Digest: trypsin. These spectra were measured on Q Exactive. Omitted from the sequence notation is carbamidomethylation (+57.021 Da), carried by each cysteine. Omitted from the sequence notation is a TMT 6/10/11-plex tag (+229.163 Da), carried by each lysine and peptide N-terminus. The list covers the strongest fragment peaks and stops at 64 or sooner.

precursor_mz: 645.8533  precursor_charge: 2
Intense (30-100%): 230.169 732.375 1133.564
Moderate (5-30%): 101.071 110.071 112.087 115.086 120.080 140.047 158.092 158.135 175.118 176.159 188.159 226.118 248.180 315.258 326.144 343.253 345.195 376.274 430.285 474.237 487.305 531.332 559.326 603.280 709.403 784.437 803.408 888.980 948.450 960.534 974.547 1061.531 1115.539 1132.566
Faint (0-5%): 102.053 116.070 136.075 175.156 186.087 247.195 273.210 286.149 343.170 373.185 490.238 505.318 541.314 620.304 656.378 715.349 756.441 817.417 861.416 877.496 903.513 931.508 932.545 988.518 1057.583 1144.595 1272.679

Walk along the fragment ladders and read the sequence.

Precursor neutral mass is 1289.692 Da (m/z 645.8533, charge state 2+).

From a start of water plus a proton (19.018), the y ions read from the C-terminal end:
y1 175.118: +156.100 = R
y(n) 732.375: +557.257 = a gap that this step does not resolve
y(n) 861.416: +129.041 = E
y(n) 948.450: +87.034 = S
Subtract the last y ion from the whole peptide (MH+): 342.25 = L/I with the terminal +229.16

b ladder from the N-terminus, baseline proton = 1.007:
b1 343.253: +342.246 = L/I with the terminal +229.16
b2 430.285: +87.032 = S
b3 559.326: +129.041 = E
b4 656.378: +97.052 = P
b5 784.437: +128.059 = Q
b6 931.508: +147.071 = F
b7 988.518: +57.010 = G
Taking water and the last b ion from MH+ leaves 284.17 = possibly Q + R

b 988.518 plus y 175.118 differs from the neutral mass plus two protons by 128.07 = Q

It matches ISEPQFGQR, which is 1289.693 Da by calculation. The masses do not tell L from I, so that choice is not read from the ladders.

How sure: 99%
Annotation: {"230.17": "cleaved tag", "732.38": "y6+", "559.33": "b3+", "175.12": "y1+", "948.45": "y8+", "120.08": "imm F", "343.25": "b1+", "784.44": "b5+", "315.26": "a1+", "531.33": "a3+", "960.53": "a7+", "158.09": "y1-NH3+", "112.09": "imm R-NH3", "430.29": "b2+", "101.07": "imm Q", "756.44": "a5+", "715.35": "y6-NH3+", "931.51": "b6+", "903.51": "a6+", "988.52": "b7+", "656.38": "b4+", "373.19": "int. PQF", "286.15": "y2-NH3+", "102.05": "imm E", "343.17": "y3-NH3+", "861.42": "y7+", "490.24": "y4-NH3+", "541.31": "b3-H2O+"}